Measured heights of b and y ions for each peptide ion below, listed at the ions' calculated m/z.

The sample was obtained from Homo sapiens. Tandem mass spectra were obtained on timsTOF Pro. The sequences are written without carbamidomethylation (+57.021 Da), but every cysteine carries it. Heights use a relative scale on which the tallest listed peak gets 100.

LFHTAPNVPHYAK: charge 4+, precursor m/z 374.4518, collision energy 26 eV
218.150	14	y2
308.166	15	y5++
381.213	69	y3
391.203	94	b7++
398.219	81	b3
463.248	14	y8++
518.272	14	y4
570.303	76	b5
615.325	33	y5
714.393	100	y6

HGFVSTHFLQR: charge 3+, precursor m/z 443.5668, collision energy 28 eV
303.178	71	y2
342.156	32	b3
383.685	29	b7++
416.262	72	y3
441.224	32	b4
444.738	53	y7++
563.330	100	y4
596.317	46	y10++
629.304	62	b6
700.389	49	y5
801.437	17	y6
888.469	34	y7

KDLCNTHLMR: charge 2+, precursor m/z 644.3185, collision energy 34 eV
244.129	43	b2
306.159	45	y2
357.213	49	b3
419.243	39	y3
556.302	100	y4
631.287	30	b5
657.350	32	y5
732.334	28	b6
771.393	79	y6
869.393	42	b7
931.424	84	y7
982.477	30	b8
1044.508	49	y8
1113.518	28	b9
1159.535	70	y9

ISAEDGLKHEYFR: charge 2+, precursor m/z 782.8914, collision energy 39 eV
322.187	71	y2
401.203	74	b4
485.251	39	y3
516.230	89	b5
614.293	33	y4
686.336	100	b7
751.352	74	y5
879.447	82	y6
992.531	72	y7
1049.553	39	y8
1164.580	41	y9

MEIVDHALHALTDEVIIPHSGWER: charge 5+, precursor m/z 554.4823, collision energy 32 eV
261.090	29	b2
374.174	34	b3
386.180	16	y6++
398.687	34	b7++
434.707	75	y7++
473.243	5	b4
490.241	34	y3
491.249	17	y8++
523.758	17	b9++
547.262	68	y4
559.277	35	b10++
597.325	35	y10++
634.294	99	y5
666.342	43	b12++
723.856	42	b13++
725.329	29	b6
771.353	46	y6
796.366	6	b7
868.406	100	y7
909.450	5	b8
930.474	11	y16++
981.490	27	y8
1094.574	23	y9
1117.546	15	b10
1331.678	6	b12
1446.705	17	b13

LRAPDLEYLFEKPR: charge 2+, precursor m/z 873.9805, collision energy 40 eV
272.172	47	y2
341.230	100	b3
400.267	41	y3
553.309	45	b5
676.378	33	y5
795.436	17	b7
952.525	49	y7
1071.583	80	b9
1081.568	30	y8
1194.652	63	y9
1309.679	80	y10
1477.769	28	y12

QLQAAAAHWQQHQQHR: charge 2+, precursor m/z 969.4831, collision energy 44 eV
242.150	24	b2
312.178	8	y2
370.208	27	b3
440.236	22	y3
441.246	29	b4
512.283	25	b5
568.295	10	y4
583.320	8	b6
654.357	47	b7
705.354	50	y5
791.416	8	b8
833.413	20	y6
961.471	100	y7
977.495	9	b9
1105.554	19	b10
1147.550	9	y8
1233.612	33	b11
1284.609	21	y9
1355.646	9	y10
1426.684	16	y11
1498.730	9	b13

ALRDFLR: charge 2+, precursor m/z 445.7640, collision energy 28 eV
288.203	99	y2
341.230	57	b3
435.271	100	y3
456.257	59	b4
550.298	80	y4
603.325	86	b5
706.399	34	y5
716.409	58	b6

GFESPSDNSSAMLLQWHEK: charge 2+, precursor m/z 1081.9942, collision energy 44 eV
334.140	100	b3
413.214	56	y3
421.172	56	b4
518.225	30	b5
599.294	51	y4
720.284	60	b7
727.352	56	y5
840.436	58	y6
921.358	51	b9
953.520	37	y7
1008.391	28	b10
1079.428	53	b11
1084.561	73	y8
1155.598	43	y9
1210.468	47	b12
1242.630	12	y10
1329.662	44	y11

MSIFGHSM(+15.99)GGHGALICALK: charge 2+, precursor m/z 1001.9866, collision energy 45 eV
491.265	49	y4
604.349	75	y5
673.313	14	b6
717.433	100	y6
1330.661	12	y13

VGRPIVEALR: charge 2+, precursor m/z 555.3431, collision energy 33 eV
313.198	61	b3
359.240	53	y3
488.283	35	y4
523.335	35	b5
587.351	8	y5
622.404	30	b6
700.435	16	y6
751.446	17	b7
797.488	100	y7
822.483	23	b8
935.567	7	b9
953.589	11	y8

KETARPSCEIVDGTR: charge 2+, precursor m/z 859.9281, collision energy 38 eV
333.188	100	y3
448.215	93	y4
547.283	27	y5
586.331	62	b5
660.367	51	y6
1133.526	24	y10

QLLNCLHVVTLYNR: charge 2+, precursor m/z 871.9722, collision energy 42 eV
242.150	20	b2
355.234	74	b3
452.225	100	y3
469.277	56	b4
565.309	63	y4
629.308	41	b5
666.357	74	y5
742.392	31	b6
765.425	65	y6
864.494	10	y7
879.451	25	b7
978.519	33	b8
1001.553	40	y8
1077.587	17	b9
1114.637	17	y9
1274.667	42	y10
1388.710	34	y11

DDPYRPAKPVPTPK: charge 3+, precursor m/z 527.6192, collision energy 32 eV
244.166	100	y2
442.266	59	y4
491.177	6	b4
520.762	26	b9++
541.334	37	y5
545.840	32	y10++
627.372	37	y11++
638.387	51	y6
647.278	37	b5
675.898	39	y12++
717.872	26	b13++
815.368	32	b7
943.463	26	b8